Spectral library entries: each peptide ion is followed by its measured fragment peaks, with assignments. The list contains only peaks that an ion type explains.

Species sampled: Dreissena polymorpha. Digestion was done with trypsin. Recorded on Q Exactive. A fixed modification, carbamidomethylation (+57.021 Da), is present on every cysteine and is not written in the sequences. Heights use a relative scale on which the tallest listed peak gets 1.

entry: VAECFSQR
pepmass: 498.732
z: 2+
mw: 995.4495
mz: [72.081,101.071,102.055,112.087,120.081,133.043,143.118,157.108,158.092,171.113,173.092,175.119,201.087,303.177,390.209,537.278,697.307,826.352,897.392]
I: [1.000,0.033,0.087,0.039,0.108,0.039,0.412,0.027,0.070,0.352,0.042,0.353,0.037,0.038,0.187,0.357,0.293,0.308,0.231]
label: ["imm(V)","imm(Q)","imm(E)","imm(R-17)","imm(F)","imm(C(cam))","a2","y1-18","y1-17","b2","int AE-28","y1","int AE","y2","y3","y4","y5","y6","y7"]
How sure: secure, 99%

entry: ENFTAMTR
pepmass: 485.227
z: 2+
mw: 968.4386
mz: [74.061,84.045,102.055,104.053,112.088,120.081,145.097,158.092,173.092,175.119,216.098,221.128,226.082,227.066,231.114,233.095,244.093,249.123,259.139,276.167,363.165,373.150,390.182,407.207,461.220,478.245,561.282,579.292,708.351,726.361]
I: [0.033,0.318,0.192,0.016,0.029,1.000,0.026,0.056,0.027,0.278,0.028,0.094,0.326,0.070,0.023,0.019,0.212,0.053,0.192,0.213,0.017,0.068,0.029,0.441,0.019,0.862,0.031,0.750,0.022,0.375]
label: ["imm(T)","imm(E-18)","a1","imm(M)","imm(R-17)","imm(F)","int TA-28","y1-17","int TA","y1","a2","int FT-28","b2-18","b2-17","y4-17^2+","int MT","b2","int FT","y2-17","y2","a3","b3-18","y3-17","y3","y4-17","y4","y5-18","y5","y6-18","y6"]
How sure: secure, 99%

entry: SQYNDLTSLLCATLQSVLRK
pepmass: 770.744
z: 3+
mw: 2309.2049
mz: [173.128,187.144,198.087,199.071,201.123,215.139,216.098,230.077,278.115,284.160,302.169,303.212,343.158,379.161,393.139,415.253,416.297,515.366,588.329,602.401,644.875,730.457,744.931,795.456,843.546,851.997,909.510,944.591,966.527,1015.629,1048.066,1175.661,1288.744,1401.817,1488.868,1589.909]
I: [0.045,0.039,0.052,0.158,0.095,0.100,1.000,0.051,0.106,0.142,0.048,0.122,0.104,0.045,0.256,0.041,0.110,0.049,0.106,0.233,0.095,0.297,0.173,0.244,0.203,0.111,0.051,0.339,0.152,0.470,0.178,0.841,0.562,0.134,0.280,0.189]
label: ["int SL-28","int LT-28","b2-18","b2-17","int SL","int LT","b2","int ND","int YN","int LTS-18","int LTS","y2","int NDL","b3","int YND","int LTSL","y3","y4","y10^2+","y5","y11^2+","y6","y13^2+","y14^2+","y7","y15^2+","y16^2+","y8","y17^2+","y9","y18^2+","y10","y11","y12","y13","y14"]
How sure: secure, 99%

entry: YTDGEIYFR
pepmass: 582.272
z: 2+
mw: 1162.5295
mz: [86.097,120.081,136.076,158.092,173.056,175.119,189.087,217.081,237.123,247.108,265.118,274.104,283.144,300.155,302.098,305.161,311.138,322.188,362.135,403.147,415.181,468.223,485.250,598.334,727.375,784.398,881.416,882.398,899.426,982.463,1000.474]
I: [0.042,0.011,1.000,0.019,0.013,0.142,0.027,0.027,0.316,0.045,0.067,0.012,0.013,0.014,0.076,0.056,0.012,0.051,0.011,0.023,0.027,0.051,0.137,0.184,0.039,0.340,0.013,0.025,0.450,0.027,0.217]
label: ["imm(L/I)","imm(F)","imm(Y)","y1-17","int DG","y1","int TD-28","int TD","a2","b2-18","b2","int TDG","int YF-28","int GEI","int DGE","y2-17","int YF","y2","b3-18","int TDGE","int DGEI","y3-17","y3","y4","y5","y6","y7-18","y7-17","y7","y8-18","y8"]
How sure: secure, 99%